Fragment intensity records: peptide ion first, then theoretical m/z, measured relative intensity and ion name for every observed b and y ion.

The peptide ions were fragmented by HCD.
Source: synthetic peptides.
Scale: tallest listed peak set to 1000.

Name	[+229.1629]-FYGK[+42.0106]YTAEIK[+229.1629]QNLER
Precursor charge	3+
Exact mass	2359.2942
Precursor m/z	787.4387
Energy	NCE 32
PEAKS
175.12 ... 460 y1
304.16 ... 40 y2
377.24 ... 320 b1
384.22 ... 60 b4(2+)
417.25 ... 50 y3
465.75 ... 20 b5(2+)
508.81 ... 50 y6(2+)
516.27 ... 80 b6(2+)
531.29 ... 50 y4
540.30 ... 130 b2
551.79 ... 20 b7(2+)
565.35 ... 320 y7(2+)
597.32 ... 60 b3
616.31 ... 20 b8(2+)
629.87 ... 60 y8(2+)
659.35 ... 90 y5
665.39 ... 70 y9(2+)
715.91 ... 80 y10(2+)
767.43 ... 280 b4
797.44 ... 120 y11(2+)
851.48 ... 170 b10(2+)
882.50 ... 50 y12(2+)
911.01 ... 180 y13(2+)
915.51 ... 70 b11(2+)
930.49 ... 100 b5
972.54 ... 110 b12(2+)
992.54 ... 280 y14(2+)
1016.60 ... 90 y6
1029.08 ... 70 b13(2+)
1031.54 ... 50 b6
1093.60 ... 290 b14(2+)
1102.58 ... 1000 b7
1129.69 ... 50 y7
1231.62 ... 100 b8
1258.73 ... 40 y8
1329.77 ... 40 y9
1430.82 ... 30 y10
//

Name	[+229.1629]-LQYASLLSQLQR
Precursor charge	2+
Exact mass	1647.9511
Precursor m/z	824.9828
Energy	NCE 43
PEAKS
175.12 ... 980 y1
303.18 ... 140 y2
343.25 ... 1000 b1
416.26 ... 190 y3
471.31 ... 880 b2
544.32 ... 150 y4
631.35 ... 200 y5
634.38 ... 390 b3
705.41 ... 450 b4
744.44 ... 130 y6
792.45 ... 830 b5
857.52 ... 100 y7
905.53 ... 460 b6
944.55 ... 180 y8
1015.59 ... 210 y9
1018.61 ... 200 b7
1105.65 ... 80 b8
1178.65 ... 260 y10
1306.71 ... 280 y11
//

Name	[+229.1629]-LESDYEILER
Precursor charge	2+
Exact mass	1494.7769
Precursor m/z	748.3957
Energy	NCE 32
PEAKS
175.12 ... 760 y1
304.16 ... 50 y2
343.25 ... 310 b1
417.25 ... 70 y3
472.30 ... 230 b2
530.33 ... 330 y4
559.33 ... 60 b3
659.37 ... 40 y5
674.36 ... 710 b4
822.44 ... 770 y6
837.42 ... 250 b5
937.46 ... 60 y7
966.46 ... 1000 b6
1024.49 ... 290 y8
1079.55 ... 470 b7
1153.54 ... 350 y9
1192.63 ... 230 b8
1321.67 ... 300 b9
//

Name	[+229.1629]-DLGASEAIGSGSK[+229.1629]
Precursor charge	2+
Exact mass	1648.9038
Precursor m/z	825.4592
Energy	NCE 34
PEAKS
345.20 ... 1000 b1
376.28 ... 300 y1
458.28 ... 360 b2
463.31 ... 150 y2
515.30 ... 330 b3
520.33 ... 280 y3
586.34 ... 350 b4
607.36 ... 210 y4
664.38 ... 910 y5
673.37 ... 210 b5
777.47 ... 300 y6
802.41 ... 510 b6
848.50 ... 330 y7
873.45 ... 530 b7
977.55 ... 90 y8
986.54 ... 270 b8
1043.56 ... 80 b9
1064.58 ... 160 y9
1130.59 ... 50 b10
1135.62 ... 50 y10
1187.61 ... 30 b11
1192.64 ... 170 y11
1274.64 ... 30 b12
1305.72 ... 90 y12
//

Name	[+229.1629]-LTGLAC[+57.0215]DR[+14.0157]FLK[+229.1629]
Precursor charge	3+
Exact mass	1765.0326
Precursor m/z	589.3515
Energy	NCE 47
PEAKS
343.25 ... 700 b1
376.28 ... 1000 y1
403.78 ... 300 y4(2+)
444.30 ... 300 b2
489.36 ... 770 y2
501.32 ... 900 b3
614.41 ... 680 b4
636.43 ... 560 y3
661.88 ... 50 y9(2+)
685.44 ... 410 b5
712.40 ... 50 y10(2+)
845.48 ... 60 b6
960.50 ... 190 b7
//

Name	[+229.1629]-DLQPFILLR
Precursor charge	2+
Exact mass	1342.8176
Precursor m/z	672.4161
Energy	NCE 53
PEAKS
175.12 ... 570 y1
288.20 ... 70 y2
345.20 ... 1000 b1
401.29 ... 50 y3
458.28 ... 530 b2
514.37 ... 30 y4
586.34 ... 900 b3
661.44 ... 10 y5
683.39 ... 80 b4
758.49 ... 40 y6
830.46 ... 60 b5
999.63 ... 20 y8
//

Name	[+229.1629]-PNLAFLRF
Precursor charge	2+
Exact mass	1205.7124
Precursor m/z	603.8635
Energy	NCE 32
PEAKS
166.09 ... 110 y1
322.19 ... 50 y2
435.27 ... 30 y3
441.27 ... 120 b2
521.32 ... 820 b7(2+)
554.35 ... 230 b3
582.34 ... 80 y4
625.39 ... 750 b4
653.38 ... 180 y5
766.46 ... 90 y6
772.46 ... 1000 b5
880.50 ... 130 y7
885.54 ... 480 b6
//

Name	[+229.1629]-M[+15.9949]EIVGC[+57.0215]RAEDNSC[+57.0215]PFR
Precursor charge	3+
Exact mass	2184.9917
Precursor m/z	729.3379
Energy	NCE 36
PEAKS
175.12 ... 467 y1
419.24 ... 267 y3
506.25 ... 67 b2
579.27 ... 67 y4
619.33 ... 133 b3
666.30 ... 133 y5
703.83 ... 200 b10(2+)
718.40 ... 133 b4
734.81 ... 67 y12(2+)
780.35 ... 1000 y6
784.34 ... 133 y13(2+)
840.88 ... 267 y14(2+)
884.39 ... 67 b13(2+)
895.37 ... 267 y7
905.40 ... 267 y15(2+)
1024.42 ... 200 y8
1095.45 ... 333 y9
//

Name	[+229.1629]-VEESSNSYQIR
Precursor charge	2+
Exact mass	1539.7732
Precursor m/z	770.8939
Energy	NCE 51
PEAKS
175.12 ... 1000 y1
288.20 ... 120 y2
329.24 ... 600 b1
416.26 ... 60 y3
458.28 ... 630 b2
579.32 ... 80 y4
587.32 ... 550 b3
666.36 ... 40 y5
674.36 ... 360 b4
761.39 ... 250 b5
867.43 ... 20 y7
875.43 ... 240 b6
954.46 ... 20 y8
962.46 ... 40 b7
1083.51 ... 20 y9
//